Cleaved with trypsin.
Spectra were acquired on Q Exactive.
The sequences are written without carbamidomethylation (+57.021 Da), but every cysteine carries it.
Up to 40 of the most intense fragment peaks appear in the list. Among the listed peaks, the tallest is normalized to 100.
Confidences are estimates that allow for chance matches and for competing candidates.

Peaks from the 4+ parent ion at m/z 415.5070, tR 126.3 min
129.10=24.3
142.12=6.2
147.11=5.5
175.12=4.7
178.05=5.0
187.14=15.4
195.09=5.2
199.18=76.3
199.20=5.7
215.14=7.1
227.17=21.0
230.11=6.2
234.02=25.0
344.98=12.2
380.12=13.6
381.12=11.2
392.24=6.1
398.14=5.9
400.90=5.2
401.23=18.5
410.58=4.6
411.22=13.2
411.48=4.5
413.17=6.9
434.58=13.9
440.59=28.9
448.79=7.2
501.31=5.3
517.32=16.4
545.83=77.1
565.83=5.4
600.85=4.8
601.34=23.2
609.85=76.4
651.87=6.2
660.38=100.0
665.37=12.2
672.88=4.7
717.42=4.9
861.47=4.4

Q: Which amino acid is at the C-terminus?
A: Arginine (R)

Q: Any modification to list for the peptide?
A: None.

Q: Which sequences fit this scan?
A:
1. LLLTQGHLLERLPR (99%)

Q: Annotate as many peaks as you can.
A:
- y11++, 660.38
- y9++, 545.83
- y10++, 609.85
- a2, 199.18
- y11+++, 440.59
- y10-NH3++, 601.34
- b2, 227.17
- y8++, 517.32
- internal LT-CO, 187.14
- y7++, 448.79
- internal LT, 215.14
- y11-NH3++, 651.87
- internal TQ, 230.11
- y6++, 392.24
- internal GH, 195.09
- y10-H2O++, 600.85
- y1, 175.12

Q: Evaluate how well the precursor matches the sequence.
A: By calculation the m/z is 415.5071, which means an error of -0.2 ppm.

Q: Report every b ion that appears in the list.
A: b2.

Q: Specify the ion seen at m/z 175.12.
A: Identity of m/z 175.12: y1 - the last residue (R), charge 1+.

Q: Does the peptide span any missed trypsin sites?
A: Yes: after R11 (1 in all).